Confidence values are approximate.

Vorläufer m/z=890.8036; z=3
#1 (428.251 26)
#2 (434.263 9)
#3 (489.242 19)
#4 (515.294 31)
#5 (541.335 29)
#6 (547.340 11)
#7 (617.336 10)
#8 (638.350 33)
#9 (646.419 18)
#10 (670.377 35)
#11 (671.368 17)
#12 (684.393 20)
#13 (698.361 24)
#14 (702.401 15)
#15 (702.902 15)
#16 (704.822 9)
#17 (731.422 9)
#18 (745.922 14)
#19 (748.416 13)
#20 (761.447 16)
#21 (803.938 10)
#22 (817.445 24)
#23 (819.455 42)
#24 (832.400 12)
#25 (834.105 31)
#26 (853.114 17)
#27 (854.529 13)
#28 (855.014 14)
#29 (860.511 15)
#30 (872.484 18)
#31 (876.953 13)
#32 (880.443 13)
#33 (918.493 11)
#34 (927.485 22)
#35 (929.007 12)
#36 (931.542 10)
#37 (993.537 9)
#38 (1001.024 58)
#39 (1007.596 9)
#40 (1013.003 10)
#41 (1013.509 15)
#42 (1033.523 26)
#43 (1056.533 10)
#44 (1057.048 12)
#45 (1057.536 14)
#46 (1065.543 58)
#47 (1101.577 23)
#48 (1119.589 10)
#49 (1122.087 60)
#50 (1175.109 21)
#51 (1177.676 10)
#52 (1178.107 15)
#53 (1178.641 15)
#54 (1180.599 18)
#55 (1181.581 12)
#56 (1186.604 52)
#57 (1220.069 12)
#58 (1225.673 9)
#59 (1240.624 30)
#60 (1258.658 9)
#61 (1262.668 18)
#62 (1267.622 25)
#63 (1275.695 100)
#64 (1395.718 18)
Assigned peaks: 428.251 b4, 434.263 y4, 541.335 b5, 547.340 y5, 638.350 y12^2+, 646.419 y6, 670.377 b6, 698.361 b12^2+, 702.401 y13^2+, 702.902 y13^2+ isotope, 745.922 y14^2+, 761.447 y7, 817.445 b7, 819.455 y15^2+, 834.105 y22^3+, 853.114 y23^3+, 860.511 y8, 876.953 y16^2+, 918.493 b8, 927.485 y17^2+, 1001.024 y18^2+, 1013.003 b18^2+, 1013.509 b18^2+ isotope, 1033.523 b9, 1056.533 y19-18^2+, 1065.543 y19^2+, 1122.087 y20^2+, 1178.107 y21-17^2+, 1178.641 y11, 1180.599 b10, 1186.604 y21^2+, 1258.658 y12-17, 1262.668 b23^2+, 1267.622 b11, 1275.695 y12, 1395.718 b12
Likeliest peptide: LGKEIEFTDFSKPGNFVDVISVTK 99%
Molecular formula: C123H192N28O38
Theoretical neutral mass: 2669.3952 Da
Precursor mass error: -2.3 ppm
Backbone bonds with an ion: 19 of 23
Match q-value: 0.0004
Precursor neutral mass: 2669.389 Da
Stretches of unproven order: G14-F16, S21-T23

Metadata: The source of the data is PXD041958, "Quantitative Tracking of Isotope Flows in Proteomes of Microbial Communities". Sample conditions: organism: acid mine drainage microbial community; material: biofilm; time: time point 0; setting: laboratory bioreactor, 40 °C, aerobic. The peptides result from digestion with trypsin. Spectra were recorded on LTQ Orbitrap Velos using CID fragmentation.